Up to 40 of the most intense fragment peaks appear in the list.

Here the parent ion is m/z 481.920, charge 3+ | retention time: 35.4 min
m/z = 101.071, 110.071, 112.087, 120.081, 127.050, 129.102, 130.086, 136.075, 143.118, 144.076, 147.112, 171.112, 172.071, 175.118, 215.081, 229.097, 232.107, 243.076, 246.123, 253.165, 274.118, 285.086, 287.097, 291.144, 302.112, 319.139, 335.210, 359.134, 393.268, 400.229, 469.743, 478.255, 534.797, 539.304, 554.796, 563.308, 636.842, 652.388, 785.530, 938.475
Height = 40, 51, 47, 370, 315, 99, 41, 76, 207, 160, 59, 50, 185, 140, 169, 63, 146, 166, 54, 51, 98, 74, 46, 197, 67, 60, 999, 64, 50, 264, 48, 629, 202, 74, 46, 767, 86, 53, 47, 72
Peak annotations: y1 (175.118); y4 (400.229); y6++ (335.210); y9++ (478.255); y10++ (534.797); y11++ (563.308); y12++ (636.842); b1 (172.071); b2 (319.139); y5-NH3 (539.304); y6-NH3 (652.388); y9-NH3 (938.475); y9-NH3++ (469.743); y11-NH3++ (554.796); b2-NH3 (302.112); b3-NH3 (359.134); a1 (144.076); a2 (291.144); GI-CO internal (143.118); GI internal (171.112); GND internal (287.097); R-NH3 immonium (112.087); F immonium (120.081)
Ranking:
* (+57.02)-NFGIGNDIRPAGR: 0.80
Measured neutral mass: 1442.738 Da

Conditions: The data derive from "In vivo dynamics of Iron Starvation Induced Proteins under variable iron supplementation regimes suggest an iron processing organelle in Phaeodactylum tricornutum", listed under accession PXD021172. The sample comes from Phaeodactylum tricornutum. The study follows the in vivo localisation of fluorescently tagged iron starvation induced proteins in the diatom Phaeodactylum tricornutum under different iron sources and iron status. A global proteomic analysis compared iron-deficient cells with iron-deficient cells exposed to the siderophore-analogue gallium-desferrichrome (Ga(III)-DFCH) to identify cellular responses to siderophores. Experimental condition: material: cells. Protein cleavage by trypsin. The mass spectrometer used for acquisition was Q Exactive Plus.